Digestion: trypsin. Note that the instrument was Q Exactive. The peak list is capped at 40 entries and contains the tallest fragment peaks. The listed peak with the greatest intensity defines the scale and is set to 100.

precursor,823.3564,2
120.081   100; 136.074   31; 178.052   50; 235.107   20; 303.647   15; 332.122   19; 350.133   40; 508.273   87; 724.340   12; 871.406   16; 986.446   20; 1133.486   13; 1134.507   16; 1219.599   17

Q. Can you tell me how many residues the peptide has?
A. Number of residues: 13.

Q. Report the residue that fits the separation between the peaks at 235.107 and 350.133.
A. A gap of 115.026 fits aspartate (D), residue mass 115.027.

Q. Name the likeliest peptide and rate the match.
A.
  FSDYFDFSEPYTK (99%)

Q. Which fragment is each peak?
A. 120.081 immonium F, 136.074 immonium Y, 235.107 b2, 332.122 b3-H2O, 350.133 b3, 508.273 y4, 724.340 y6, 871.406 y7, 986.446 y8, 1133.486 y9

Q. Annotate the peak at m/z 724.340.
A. You are looking at y6 at m/z 724.340, which corresponds to the last 6 residues (SEPYTK), charge 1+.

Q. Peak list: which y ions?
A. y4, y6, y7, y8 and y9.